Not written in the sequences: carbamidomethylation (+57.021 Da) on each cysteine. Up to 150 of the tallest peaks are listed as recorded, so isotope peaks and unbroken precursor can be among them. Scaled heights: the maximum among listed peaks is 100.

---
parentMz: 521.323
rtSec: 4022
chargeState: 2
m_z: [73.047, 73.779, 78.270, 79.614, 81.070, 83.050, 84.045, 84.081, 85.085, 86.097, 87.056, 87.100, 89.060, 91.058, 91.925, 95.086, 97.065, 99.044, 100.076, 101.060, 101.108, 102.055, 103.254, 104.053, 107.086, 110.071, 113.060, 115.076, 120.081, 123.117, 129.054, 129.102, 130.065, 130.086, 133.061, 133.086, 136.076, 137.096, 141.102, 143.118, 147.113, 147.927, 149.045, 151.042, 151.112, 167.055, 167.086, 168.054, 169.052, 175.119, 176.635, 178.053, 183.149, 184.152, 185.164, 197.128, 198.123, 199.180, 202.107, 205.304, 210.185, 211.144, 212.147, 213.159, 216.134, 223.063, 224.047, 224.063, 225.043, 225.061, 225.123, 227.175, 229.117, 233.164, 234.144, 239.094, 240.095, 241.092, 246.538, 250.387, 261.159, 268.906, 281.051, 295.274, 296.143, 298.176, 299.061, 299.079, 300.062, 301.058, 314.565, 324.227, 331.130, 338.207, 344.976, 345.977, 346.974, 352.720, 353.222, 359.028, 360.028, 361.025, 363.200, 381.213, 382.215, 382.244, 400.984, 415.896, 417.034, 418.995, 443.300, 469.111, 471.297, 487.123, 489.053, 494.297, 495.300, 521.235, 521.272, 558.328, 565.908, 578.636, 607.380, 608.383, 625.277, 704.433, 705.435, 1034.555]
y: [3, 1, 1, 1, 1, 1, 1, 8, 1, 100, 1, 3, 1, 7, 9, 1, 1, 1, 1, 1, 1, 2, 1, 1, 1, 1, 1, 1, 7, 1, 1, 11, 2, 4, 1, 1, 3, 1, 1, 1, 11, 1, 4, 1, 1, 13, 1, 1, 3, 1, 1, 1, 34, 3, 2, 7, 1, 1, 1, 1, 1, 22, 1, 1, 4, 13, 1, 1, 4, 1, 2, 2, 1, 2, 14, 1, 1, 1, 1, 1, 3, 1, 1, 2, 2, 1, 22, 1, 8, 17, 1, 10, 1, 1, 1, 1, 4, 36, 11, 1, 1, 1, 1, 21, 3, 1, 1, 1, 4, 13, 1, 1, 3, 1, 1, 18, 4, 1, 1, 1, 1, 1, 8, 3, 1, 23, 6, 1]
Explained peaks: 147.113 -> y1 +K, 234.144 -> y2 +S, 381.213 -> y3 +F, 494.297 -> y4 +I, 607.380 -> y5 +I, 704.433 -> y6 +P, 352.720 -> y6++, 225.123 -> b2 +[-17.0265]-QL, 338.207 -> b3 +L, 129.102 -> y1-H2O, 130.086 -> y1-NH3, 216.134 -> y2-H2O, 363.200 -> y3-H2O, 84.045 -> a1, 197.128 -> a2, 183.149 -> internal LP-CO, 199.180 -> internal LL-CO, 211.144 -> internal LP, 227.175 -> internal LL, 233.164 -> internal IF-CO, 261.159 -> internal IF, 324.227 -> internal LLP, 471.297 -> internal PIIF, 558.328 -> internal PIIFS, 84.081 -> imm. K-NH3, 86.097 -> imm. L/I, 101.108 -> imm. K, 120.081 -> imm. F, 85.085 -> imm. K-NH3 M+1, 87.100 -> imm. L/I M+1, 184.152 -> internal LP-CO M+1, 212.147 -> internal LP M+1, 353.222 -> y6++ M+1, 382.215 -> y3 M+1, 495.300 -> y4 M+1, 608.383 -> y5 M+1, 705.435 -> y6 M+1
Assignment: [-17.0265]-QLLPIIFSK, firm, 99%
Modifications: cyclisation to pyroglutamate on the N-terminus
Molecular formula: C52H84N10O12
Explained intensity: 67%
Species: Acetivibrio thermocellus
Order taken from the database: Q1-L2

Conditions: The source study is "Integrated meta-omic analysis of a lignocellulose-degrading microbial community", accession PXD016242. The sample: organism: SEM1b microbial consortium (Ruminiclostridium thermocellum, Coprothermobacter proteolyticus, Methanothermobacter thermautotrophicus and others); material: cells from culture; medium: spruce cellulose medium; time: 13 h. Proteins were cut into peptides with trypsin. Acquired on Q Exactive with HCD.